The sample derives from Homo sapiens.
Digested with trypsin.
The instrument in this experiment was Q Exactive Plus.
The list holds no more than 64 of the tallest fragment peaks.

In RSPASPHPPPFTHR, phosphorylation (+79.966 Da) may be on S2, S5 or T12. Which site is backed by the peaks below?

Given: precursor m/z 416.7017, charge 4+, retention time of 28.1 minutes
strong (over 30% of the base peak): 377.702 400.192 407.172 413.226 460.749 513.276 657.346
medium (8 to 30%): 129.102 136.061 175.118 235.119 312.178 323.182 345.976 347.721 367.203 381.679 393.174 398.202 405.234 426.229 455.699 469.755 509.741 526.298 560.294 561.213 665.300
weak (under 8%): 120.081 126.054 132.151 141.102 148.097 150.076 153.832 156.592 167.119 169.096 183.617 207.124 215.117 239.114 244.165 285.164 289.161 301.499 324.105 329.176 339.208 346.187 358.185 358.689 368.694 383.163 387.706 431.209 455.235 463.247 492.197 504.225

The ions b2 at 324.105 and b4 at 492.197 fit S2 and not S5. For y6++ at 377.702, b7++ at 407.172 and y3 at 413.226, S2 gives a match and placement on T12 gives none. The peptide is RS[Phospho]PASPHPPPFTHR; the site is S2.

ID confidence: very strong, 98%
Matched peaks: 120.081 [Imm-F], 156.592 [y2++], 175.118 [y1], 312.178 [y2], 323.182 [b3-H3PO4], 324.105 [b2], 329.176 [y5++], 358.185 [b7-H3PO4++], 368.694 [y6-H2O++], 377.702 [y6++], 407.172 [b7++], 413.226 [y3], 426.229 [y7++], 455.235 [b9-H3PO4++], 455.699 [b8++], 492.197 [b4], 504.225 [b9++], 560.294 [y4], 561.213 [b5-H2O], 657.346 [y5]